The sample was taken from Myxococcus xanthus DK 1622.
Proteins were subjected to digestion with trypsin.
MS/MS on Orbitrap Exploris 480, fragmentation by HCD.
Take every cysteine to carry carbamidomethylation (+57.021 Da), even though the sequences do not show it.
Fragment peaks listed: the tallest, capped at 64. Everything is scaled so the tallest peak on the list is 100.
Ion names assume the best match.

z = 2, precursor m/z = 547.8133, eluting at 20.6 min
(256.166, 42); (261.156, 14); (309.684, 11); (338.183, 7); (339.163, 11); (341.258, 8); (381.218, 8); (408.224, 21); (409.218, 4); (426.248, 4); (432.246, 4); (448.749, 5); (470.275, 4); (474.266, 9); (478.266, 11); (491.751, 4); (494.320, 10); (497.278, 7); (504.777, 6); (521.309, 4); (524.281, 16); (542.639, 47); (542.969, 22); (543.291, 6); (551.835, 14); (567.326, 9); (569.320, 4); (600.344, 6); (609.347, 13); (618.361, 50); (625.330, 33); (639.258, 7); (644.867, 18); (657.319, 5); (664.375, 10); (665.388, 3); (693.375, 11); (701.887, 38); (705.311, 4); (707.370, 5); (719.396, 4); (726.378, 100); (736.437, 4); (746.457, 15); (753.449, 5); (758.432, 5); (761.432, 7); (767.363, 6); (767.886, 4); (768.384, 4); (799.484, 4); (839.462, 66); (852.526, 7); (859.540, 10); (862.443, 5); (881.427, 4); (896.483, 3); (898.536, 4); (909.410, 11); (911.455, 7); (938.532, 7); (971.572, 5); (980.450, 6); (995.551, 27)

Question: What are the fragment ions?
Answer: 338.183 y2 +YR | 524.281 y4 +SV | 625.330 y5 +T | 726.378 y6 +T | 839.462 y7 +I | 938.532 y8 +V | 995.551 y9 +G | 256.166 b3 +VGV

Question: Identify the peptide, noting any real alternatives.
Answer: VGVITTSVYR (confidence 0.99)
Probably co-isolated: QINADDKLKPIFGGK (3+), giving 261.156 y3 | 408.224 y4 | 521.309 y5 | 618.361 y6 | 746.457 y7 | 859.540 y8